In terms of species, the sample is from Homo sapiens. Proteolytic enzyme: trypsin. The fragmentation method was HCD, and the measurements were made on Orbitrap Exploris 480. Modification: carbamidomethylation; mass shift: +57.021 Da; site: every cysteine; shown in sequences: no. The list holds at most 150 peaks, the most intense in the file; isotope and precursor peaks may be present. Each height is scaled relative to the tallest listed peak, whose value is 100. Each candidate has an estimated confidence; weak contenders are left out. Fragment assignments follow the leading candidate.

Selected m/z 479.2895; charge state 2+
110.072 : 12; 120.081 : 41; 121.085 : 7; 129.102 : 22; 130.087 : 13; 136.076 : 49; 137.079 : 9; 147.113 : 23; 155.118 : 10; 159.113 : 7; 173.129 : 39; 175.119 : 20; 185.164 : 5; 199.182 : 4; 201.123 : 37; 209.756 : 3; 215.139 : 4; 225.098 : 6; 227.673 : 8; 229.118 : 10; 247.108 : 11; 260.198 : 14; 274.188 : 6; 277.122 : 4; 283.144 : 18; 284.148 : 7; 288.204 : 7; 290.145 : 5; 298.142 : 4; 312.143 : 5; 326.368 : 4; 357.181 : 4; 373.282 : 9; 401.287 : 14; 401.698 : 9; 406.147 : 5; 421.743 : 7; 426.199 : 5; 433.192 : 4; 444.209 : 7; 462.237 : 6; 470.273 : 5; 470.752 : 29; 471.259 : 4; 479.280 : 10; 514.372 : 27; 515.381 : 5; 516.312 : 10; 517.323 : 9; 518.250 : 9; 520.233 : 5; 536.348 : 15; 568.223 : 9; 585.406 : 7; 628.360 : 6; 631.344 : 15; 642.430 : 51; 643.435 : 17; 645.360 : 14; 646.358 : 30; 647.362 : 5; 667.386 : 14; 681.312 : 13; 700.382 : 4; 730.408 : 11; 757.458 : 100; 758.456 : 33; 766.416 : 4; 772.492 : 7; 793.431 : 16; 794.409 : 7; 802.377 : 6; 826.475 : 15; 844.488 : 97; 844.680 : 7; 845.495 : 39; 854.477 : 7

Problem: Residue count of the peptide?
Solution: The peptide is 9 residues long.

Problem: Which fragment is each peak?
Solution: 757.458 [y_7], 844.488 [y_8], 642.430 [y_6], 173.129 [a_2], 845.495 [y_8 isotope], 201.123 [b_2], 758.456 [y_7 isotope], 514.372 [y_4], 175.119 [y_1], 643.435 [y_6 isotope], 826.475 [y_8-H2O], 401.287 [y_3], 444.209 [b_5], 288.204 [y_2], 585.406 [y_5], 426.199 [b_5-H2O], 298.142 [b_3-H2O]

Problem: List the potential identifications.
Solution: LSDGALLLR [0.99]

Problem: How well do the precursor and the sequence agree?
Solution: Taking 479.2900 as the calculated m/z, the error equals -1.1 ppm.